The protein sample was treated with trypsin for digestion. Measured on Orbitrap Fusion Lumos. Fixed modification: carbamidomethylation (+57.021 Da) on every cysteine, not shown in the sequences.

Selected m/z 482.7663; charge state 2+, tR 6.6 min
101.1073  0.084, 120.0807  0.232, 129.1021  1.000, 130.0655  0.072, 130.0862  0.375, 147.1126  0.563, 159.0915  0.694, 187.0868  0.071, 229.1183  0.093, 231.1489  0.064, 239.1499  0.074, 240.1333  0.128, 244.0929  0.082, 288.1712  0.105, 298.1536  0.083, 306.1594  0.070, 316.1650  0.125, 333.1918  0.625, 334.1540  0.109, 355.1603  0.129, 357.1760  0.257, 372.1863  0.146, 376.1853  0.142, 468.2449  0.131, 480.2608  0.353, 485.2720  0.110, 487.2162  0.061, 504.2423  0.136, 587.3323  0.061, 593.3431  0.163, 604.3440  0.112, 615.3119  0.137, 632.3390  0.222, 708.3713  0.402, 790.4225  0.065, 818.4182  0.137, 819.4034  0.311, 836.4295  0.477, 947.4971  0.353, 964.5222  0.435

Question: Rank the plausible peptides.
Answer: KQDIFWK (99%)

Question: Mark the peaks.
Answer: 101.1073 is a1, 120.0807 is immonium F, 129.1021 is y1-H2O, 130.0862 is y1-NH3, 147.1126 is y1, 159.0915 is immonium W, 229.1183 is internal-DI, 239.1499 is b2-H2O, 240.1333 is b2-NH3, 244.0929 is internal-QD, 306.1594 is internal-FW-CO, 316.1650 is y2-NH3, 333.1918 is y2, 334.1540 is internal-FW, 355.1603 is b3-NH3, 357.1760 is internal-QDI, 372.1863 is b3, 376.1853 is internal-DIF, 468.2449 is b4-NH3, 480.2608 is y3, 485.2720 is b4, 504.2423 is internal-QDIF, 593.3431 is y4, 604.3440 is a5, 615.3119 is b5-NH3, 632.3390 is b5, 708.3713 is y5, 790.4225 is a6, 818.4182 is b6, 819.4034 is y6-NH3, 836.4295 is y6, 964.5222 is p